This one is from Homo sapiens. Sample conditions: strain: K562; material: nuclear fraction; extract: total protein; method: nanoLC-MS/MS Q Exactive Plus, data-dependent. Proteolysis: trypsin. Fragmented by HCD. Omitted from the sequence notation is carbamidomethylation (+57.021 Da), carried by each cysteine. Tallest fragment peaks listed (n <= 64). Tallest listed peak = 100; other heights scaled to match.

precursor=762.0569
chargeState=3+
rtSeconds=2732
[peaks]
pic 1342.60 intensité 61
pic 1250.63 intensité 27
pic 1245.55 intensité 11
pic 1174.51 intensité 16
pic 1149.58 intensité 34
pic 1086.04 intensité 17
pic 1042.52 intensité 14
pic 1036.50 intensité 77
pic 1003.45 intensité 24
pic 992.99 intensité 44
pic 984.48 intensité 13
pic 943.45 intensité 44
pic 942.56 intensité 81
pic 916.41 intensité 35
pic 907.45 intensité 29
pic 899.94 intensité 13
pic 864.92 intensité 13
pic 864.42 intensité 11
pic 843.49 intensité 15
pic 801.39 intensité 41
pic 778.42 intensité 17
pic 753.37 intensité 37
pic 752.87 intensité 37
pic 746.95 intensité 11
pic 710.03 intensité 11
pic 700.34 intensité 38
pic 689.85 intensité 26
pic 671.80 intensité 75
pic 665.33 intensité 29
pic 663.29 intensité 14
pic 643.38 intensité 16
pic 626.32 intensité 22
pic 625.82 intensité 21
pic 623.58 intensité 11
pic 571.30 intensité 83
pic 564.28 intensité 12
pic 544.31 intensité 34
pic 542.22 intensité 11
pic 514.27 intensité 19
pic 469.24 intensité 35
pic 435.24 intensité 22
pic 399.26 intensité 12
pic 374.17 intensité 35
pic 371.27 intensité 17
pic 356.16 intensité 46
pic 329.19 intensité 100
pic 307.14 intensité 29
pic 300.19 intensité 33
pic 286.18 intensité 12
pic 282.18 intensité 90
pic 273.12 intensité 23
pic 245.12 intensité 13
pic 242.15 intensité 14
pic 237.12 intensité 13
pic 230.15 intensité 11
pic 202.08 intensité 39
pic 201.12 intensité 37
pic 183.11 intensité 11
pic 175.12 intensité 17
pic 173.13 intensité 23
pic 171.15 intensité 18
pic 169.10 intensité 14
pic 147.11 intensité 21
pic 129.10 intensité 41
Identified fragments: y3 329.19, b3-H2O 282.18, y6 571.30, b10 942.56, y14++ 671.80, y14 1342.60, y20++ 943.45, y21++ 992.99, y8 801.39, internal NS 202.08, y7 700.34, b2 201.12, y9 916.41, b3 300.19, y10 1003.45, a2 173.13, y5 514.27, y23++ 1086.04, y1 175.12, a4 371.27, y12 1174.51, b9 843.49, internal PA 169.10, y22++ 1042.52, y14-NH3++ 663.29, y19++ 899.94, y18++ iso1 864.92, y21-NH3++ 984.48, b4 399.26, internal SVV 286.18, y13 1245.55, internal PAGNSD 542.22, b2-H2O 183.11, y18++ 864.42, internal TK 230.15
Candidates:
1. ISVVSATKGVPAGNSDTEGGQPGR, very high
PTMs: none | Molecular formula: C94H158N30O36 | Theoretical neutral mass: 2283.1455 Da | Precursor error: +1.5 ppm | Share of listed intensity explained: 59% | Cleavages seen: 18 of 23 | From protein: Apoptotic chromatin condensation inducer in the nucleus (ACIN1, Q9UKV3) | Taxon: Homo sapiens | Neutral mass: 2283.149 Da | Residues the ladder does not order: T7-G9, G13-N14, G20-Q21, P22-G23